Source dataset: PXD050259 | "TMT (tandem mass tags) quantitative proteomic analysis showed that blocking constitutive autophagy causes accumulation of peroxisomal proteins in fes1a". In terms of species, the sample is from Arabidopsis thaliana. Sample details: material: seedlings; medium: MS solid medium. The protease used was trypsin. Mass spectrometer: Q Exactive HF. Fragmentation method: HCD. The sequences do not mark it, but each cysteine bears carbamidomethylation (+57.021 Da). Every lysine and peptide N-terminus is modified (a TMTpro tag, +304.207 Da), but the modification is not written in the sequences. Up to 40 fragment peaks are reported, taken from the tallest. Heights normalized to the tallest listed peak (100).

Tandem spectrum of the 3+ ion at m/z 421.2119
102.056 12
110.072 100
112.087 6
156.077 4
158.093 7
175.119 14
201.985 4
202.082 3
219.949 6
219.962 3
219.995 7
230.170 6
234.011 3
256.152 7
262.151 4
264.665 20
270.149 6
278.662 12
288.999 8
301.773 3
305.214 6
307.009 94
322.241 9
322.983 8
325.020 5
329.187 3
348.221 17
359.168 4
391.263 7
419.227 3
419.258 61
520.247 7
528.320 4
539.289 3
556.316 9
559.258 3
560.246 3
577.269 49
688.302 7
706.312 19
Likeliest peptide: NHEGGSNSR
Conf.: 99%
Monoisotopic mass: 1260.6132 Da; Precursor mass error: +0.6 ppm; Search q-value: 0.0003; Observed mass: 1260.614 Da; Order not shown by the fragments: G5-N7
Fragment matches: 175.119 -> y1, 262.151 -> y2, 520.247 -> y5, 577.269 -> y6, 706.312 -> y7, 419.258 -> b1, 556.316 -> b2, 278.662 -> b2++, 158.093 -> y1-NH3, 359.168 -> y3-NH3, 559.258 -> y6-H2O, 560.246 -> y6-NH3, 688.302 -> y7-H2O, 539.289 -> b2-NH3, 270.149 -> b2-NH3++, 391.263 -> a1, 528.320 -> a2, 202.082 -> internal-SN, 102.056 -> E immonium, 110.072 -> H immonium, 112.087 -> R-NH3 immonium, 305.214 -> whole tag